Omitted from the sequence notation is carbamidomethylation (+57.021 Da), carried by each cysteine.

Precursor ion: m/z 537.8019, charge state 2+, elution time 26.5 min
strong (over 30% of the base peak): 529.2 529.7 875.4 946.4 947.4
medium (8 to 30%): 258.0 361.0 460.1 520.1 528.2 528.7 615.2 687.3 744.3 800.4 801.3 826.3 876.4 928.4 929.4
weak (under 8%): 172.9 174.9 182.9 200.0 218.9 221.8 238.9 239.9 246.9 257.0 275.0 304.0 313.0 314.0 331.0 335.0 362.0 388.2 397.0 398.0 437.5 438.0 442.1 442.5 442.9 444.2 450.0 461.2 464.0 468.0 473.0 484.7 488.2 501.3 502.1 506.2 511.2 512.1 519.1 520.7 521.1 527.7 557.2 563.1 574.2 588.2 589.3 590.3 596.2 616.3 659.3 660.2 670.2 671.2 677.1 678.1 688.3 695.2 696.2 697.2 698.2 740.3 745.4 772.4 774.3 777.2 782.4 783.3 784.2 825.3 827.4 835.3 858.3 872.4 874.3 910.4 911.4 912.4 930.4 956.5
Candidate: KAMENLLQK (99%)
Modified residues: none
Elemental formula: C46H83N13O14S
Calculated monoisotopic mass: 1073.5903 Da
Error: -1.0 ppm
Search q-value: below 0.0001
Order taken from the database: none
Fragment matches: 275.0 (y2), 388.2 (y3), 501.3 (y4), 615.2 (y5), 744.3 (y6), 875.4 (y7), 946.4 (y8), 200.0 (b2), 331.0 (b3), 460.1 (b4), 574.2 (b5), 687.3 (b6), 800.4 (b7), 928.4 (b8), 258.0 (y2-NH3), 313.0 (b3-H2O), 442.1 (b4-H2O), 557.2 (b5-NH3), 670.2 (b6-NH3), 782.4 (b7-H2O), 783.3 (b7-NH3), 910.4 (b8-H2O), 911.4 (b8-NH3), 659.3 (a6), 772.4 (a7), 528.7 (prec-H2O^2), 529.7 (prec-NH3^2), 461.2 (b4 isotope), 502.1 (y4 isotope), 616.3 (y5 isotope), 671.2 (b6-NH3 isotope), 688.3 (b6 isotope), 745.4 (y6 isotope), 784.2 (b7-NH3 isotope), 801.3 (b7 isotope), 876.4 (y7 isotope), 912.4 (b8-NH3 isotope), 947.4 (y8 isotope)

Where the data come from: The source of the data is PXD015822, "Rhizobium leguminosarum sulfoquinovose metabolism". The analysed material came from Rhizobium cf. leguminosarum. Sample details: material: whole cell lysate; treatment: sulfoquinovose. Digestion: trypsin. Spectra were recorded on LTQ Orbitrap Elite using CID fragmentation. MS2 resolution: low (0.5 m/z tolerance).